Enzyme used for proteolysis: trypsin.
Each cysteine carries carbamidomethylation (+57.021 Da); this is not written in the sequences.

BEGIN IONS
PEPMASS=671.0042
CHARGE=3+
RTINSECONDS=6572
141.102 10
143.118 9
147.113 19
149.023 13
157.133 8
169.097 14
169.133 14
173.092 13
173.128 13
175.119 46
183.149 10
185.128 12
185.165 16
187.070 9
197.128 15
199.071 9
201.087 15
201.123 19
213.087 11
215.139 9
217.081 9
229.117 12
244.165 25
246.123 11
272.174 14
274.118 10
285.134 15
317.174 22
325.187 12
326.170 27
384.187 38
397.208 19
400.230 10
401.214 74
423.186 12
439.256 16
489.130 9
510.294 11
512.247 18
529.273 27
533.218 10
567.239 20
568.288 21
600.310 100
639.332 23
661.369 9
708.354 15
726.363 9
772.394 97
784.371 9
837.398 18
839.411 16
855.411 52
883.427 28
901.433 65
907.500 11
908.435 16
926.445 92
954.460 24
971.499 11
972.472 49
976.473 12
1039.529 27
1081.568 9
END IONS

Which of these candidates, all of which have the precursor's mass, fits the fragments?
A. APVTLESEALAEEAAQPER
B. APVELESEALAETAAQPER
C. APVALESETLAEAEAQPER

B, namely APVELESEALAETAAQPER.

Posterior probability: 0.99
Peak labels: 141.102 (a2+) | 157.133 (internal AL-CO) | 169.097 (b2+) | 169.133 (internal PV-CO) | 173.092 (internal TA) | 175.119 (y1+) | 185.128 (internal AL) | 197.128 (internal PV) | 199.071 (internal ES-H2O) | 201.087 (internal EA) | 201.123 (internal VE-CO) | 217.081 (internal ES) | 229.117 (internal VE) | 326.170 (internal PVE) | 384.187 (y3-NH3+) | 397.208 (b4+) | 401.214 (y3+) | 439.256 (internal PVEL) | 510.294 (b5+) | 512.247 (y4-NH3+) | 529.273 (y4+) | 600.310 (y5+) | 639.332 (b6+) | 708.354 (b7-H2O+) | 726.363 (b7+) | 772.394 (y7+) | 837.398 (b8-H2O+) | 855.411 (b8+) | 883.427 (y8-H2O+) | 901.433 (y8+) | 908.435 (b9-H2O+) | 926.445 (b9+) | 954.460 (y9-H2O+) | 972.472 (y9+) | 1039.529 (b10+)